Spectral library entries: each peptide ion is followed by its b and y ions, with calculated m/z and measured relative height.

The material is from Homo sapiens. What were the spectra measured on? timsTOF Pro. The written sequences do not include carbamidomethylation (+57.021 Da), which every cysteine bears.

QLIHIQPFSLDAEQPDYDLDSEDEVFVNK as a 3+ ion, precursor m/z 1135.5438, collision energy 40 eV
735.404 ... 10000 y6, 892.897 ... 8550 y15++, 859.449 ... 8042 b15++, 682.372 ... 7969 b12++, 1170.063 ... 7246 b20++, 810.923 ... 6958 b14++, 492.293 ... 6304 b4, 507.293 ... 6157 y4
733.436 ... 6157 b6, 646.854 ... 5869 b11++, 850.430 ... 5654 y7, 979.473 ... 5654 y8, 956.926 ... 5361 y16++, 998.494 ... 5220 b17++, 360.224 ... 5073 y3, 977.557 ... 4927 b8
1492.779 ... 4927 b13, 1112.550 ... 4856 b19++, 844.370 ... 4639 y14++, 746.893 ... 4492 b13++, 606.361 ... 4131 y5, 1409.643 ... 3696 y12, 261.156 ... 3623 y2, 1181.532 ... 3333 y10
1066.505 ... 3188 y9, 1294.616 ... 2246 y11

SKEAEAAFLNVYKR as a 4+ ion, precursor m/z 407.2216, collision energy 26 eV
416.214 ... 10000 b4, 466.277 ... 7754 y3, 792.473 ... 6377 y6, 345.177 ... 6230 b3, 679.389 ... 5942 y5, 565.346 ... 5288 y4, 616.294 ... 4565 b6, 545.257 ... 3479 b5
939.541 ... 3262 y7

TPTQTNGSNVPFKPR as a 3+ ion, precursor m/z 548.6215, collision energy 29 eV
644.388 ... 10000 y5, 274.171 ... 1232 y4++, 723.378 ... 1179 y13++, 901.401 ... 1027 b9, 558.301 ... 1018 y10++, 547.335 ... 1000 y4, 372.232 ... 982 y6++, 1001.553 ... 955 y9
428.214 ... 884 b4, 501.280 ... 848 y9++, 322.698 ... 795 y5++, 743.456 ... 768 y6, 944.531 ... 714 y8, 787.358 ... 696 b8, 857.499 ... 670 y7, 672.855 ... 634 y12++
300.155 ... 625 b3, 400.267 ... 589 y3, 608.825 ... 580 y11++, 272.172 ... 545 y2, 643.305 ... 455 b6, 700.326 ... 348 b7, 1115.596 ... 303 y10, 529.262 ... 268 b5
1000.469 ... 80 b10